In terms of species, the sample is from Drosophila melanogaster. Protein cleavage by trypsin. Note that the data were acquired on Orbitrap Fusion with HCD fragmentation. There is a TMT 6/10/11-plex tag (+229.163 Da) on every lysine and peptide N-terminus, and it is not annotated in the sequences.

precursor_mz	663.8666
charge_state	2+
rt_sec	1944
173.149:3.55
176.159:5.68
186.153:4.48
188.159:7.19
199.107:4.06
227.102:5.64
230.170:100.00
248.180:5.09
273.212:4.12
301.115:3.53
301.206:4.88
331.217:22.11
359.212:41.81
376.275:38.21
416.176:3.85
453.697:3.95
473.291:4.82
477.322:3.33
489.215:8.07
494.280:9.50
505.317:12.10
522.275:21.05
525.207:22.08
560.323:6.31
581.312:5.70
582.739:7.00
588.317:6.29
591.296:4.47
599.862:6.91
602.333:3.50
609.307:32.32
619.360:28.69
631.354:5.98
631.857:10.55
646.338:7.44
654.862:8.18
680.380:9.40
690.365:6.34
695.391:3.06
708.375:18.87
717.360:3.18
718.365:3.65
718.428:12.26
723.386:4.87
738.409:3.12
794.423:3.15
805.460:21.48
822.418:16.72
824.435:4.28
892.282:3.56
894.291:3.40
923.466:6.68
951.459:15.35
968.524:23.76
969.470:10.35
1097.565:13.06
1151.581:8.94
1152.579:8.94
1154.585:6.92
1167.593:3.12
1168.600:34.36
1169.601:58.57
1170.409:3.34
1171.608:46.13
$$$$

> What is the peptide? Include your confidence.
EYSVNEK (confidence 0.99)

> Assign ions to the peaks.
230.170 -> intact tag | 359.212 -> b(1) | 376.275 -> y(1) | 609.307 -> b(3) | 619.360 -> y(3) | 968.524 -> y(6) | 331.217 -> a(1) | 805.460 -> y(5) | 522.275 -> b(2) | 708.375 -> b(4) | 822.418 -> b(5) | 951.459 -> b(6) | 718.428 -> y(4) | 505.317 -> y(2) | 494.280 -> a(2) | 680.380 -> a(4) | 654.862 -> prec-18^2 | 690.365 -> b(4)-18 | 581.312 -> a(3) | 591.296 -> b(3)-18 | 602.333 -> y(3)-17 | 794.423 -> a(5)
Further peaks fit a co-eluting peptide: ATADEMTK, 2+, precursor 662.86. Ions: 473.291 -> b(3) | 477.322 -> y(2) | 588.317 -> b(4) | 717.360 -> b(5) | 923.466 -> y(6)